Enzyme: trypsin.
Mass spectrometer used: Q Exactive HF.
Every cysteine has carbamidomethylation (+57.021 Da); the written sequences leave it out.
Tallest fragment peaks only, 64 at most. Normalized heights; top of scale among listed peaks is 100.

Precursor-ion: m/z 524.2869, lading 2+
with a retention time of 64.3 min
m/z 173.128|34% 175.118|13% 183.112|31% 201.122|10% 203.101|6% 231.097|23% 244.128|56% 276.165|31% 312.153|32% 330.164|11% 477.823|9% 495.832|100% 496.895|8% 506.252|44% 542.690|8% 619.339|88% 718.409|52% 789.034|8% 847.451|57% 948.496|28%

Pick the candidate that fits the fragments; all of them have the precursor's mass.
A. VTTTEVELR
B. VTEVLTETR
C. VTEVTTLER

Option B: VTEVLTETR.

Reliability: very high, 99%
Ions assigned: 175.118 is y1+ +R | 276.165 is y2+ +T | 506.252 is y4+ +TE | 619.339 is y5+ +L | 718.409 is y6+ +V | 847.451 is y7+ +E | 948.496 is y8+ +T | 201.122 is b2+ +VT | 330.164 is b3+ +E | 183.112 is b2-H2O+ | 312.153 is b3-H2O+ | 173.128 is a2+ | 203.101 is int TE-CO | 231.097 is int TE